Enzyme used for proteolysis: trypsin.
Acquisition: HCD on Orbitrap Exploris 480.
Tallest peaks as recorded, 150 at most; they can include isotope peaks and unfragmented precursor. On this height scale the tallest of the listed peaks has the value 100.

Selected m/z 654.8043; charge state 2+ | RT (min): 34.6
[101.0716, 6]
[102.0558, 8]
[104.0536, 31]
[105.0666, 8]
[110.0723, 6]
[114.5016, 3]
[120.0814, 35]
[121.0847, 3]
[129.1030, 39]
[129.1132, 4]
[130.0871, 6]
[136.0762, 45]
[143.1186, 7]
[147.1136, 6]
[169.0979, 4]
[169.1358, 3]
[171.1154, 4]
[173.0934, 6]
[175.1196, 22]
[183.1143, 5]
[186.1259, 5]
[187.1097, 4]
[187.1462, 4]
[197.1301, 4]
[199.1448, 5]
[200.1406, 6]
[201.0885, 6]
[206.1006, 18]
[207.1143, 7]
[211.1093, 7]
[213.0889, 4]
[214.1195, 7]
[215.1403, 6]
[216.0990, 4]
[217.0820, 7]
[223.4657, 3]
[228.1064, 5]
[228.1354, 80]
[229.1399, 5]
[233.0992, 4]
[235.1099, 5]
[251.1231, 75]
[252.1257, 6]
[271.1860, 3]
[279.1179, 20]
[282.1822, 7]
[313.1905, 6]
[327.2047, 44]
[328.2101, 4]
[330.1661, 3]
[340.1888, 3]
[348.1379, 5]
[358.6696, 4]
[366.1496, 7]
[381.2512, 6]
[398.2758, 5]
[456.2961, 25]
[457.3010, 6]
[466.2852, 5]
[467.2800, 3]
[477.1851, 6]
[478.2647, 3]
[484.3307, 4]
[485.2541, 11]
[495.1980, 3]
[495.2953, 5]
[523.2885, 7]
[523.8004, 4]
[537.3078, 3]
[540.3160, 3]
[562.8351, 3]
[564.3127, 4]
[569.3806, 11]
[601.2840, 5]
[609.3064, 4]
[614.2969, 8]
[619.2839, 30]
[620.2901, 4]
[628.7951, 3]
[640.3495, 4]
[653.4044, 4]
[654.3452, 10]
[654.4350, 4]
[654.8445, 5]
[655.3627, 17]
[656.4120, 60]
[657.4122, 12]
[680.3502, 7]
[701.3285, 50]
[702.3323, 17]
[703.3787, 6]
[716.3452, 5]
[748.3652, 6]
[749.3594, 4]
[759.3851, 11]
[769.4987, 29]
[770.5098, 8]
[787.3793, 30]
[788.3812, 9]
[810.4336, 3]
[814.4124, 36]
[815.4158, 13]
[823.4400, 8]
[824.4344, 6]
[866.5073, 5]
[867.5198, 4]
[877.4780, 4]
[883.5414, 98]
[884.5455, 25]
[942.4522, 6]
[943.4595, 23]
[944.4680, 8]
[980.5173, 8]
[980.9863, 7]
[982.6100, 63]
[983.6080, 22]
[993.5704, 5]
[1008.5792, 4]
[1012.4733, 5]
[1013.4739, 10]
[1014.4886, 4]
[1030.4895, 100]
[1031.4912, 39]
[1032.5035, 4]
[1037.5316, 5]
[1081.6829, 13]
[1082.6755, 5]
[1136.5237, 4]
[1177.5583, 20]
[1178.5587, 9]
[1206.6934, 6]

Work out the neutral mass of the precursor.
The neutral mass is 1307.594 Da, from (m/z − 1.00728) × 2.

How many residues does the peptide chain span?
10 amino acid residues.

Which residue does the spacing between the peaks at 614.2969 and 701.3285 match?
The step is 87.0316; serine (S) has residue mass 87.0320 and matches it.

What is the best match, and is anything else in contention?
1) MFSEISEYFR (secure)

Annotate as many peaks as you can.
102.06: imm(E)
104.05: imm(M)
120.08: imm(F)
121.08: imm(F) M+1
129.11: imm(R)
136.08: imm(Y)
175.12: y(1)
251.12: a(2)
252.13: a(2) M+1
279.12: b(2)
330.17: internal SEI
348.14: b(3)-H2O
366.15: b(3)
477.19: b(4)-H2O
485.25: y(3)
495.20: b(4)
614.30: y(4)
701.33: y(5)
702.33: y(5) M+1
814.41: y(6)
815.42: y(6) M+1
943.46: y(7)
944.47: y(7) M+1
1012.47: y(8)-H2O
1030.49: y(8)
1031.49: y(8) M+1
1032.50: y(8) M+2
1177.56: y(9)
1178.56: y(9) M+1
Likely also present: LNVVNLSLPALR, 2+, precursor 654.91. Ions: b(2) 228.14, b(3) 327.20, y(4) 456.30, b(5) 540.32, y(5) 569.38, b(6) 653.40, y(6) 656.41, y(7) 769.50, y(8) 883.54, y(9) 982.61, y(10) 1081.68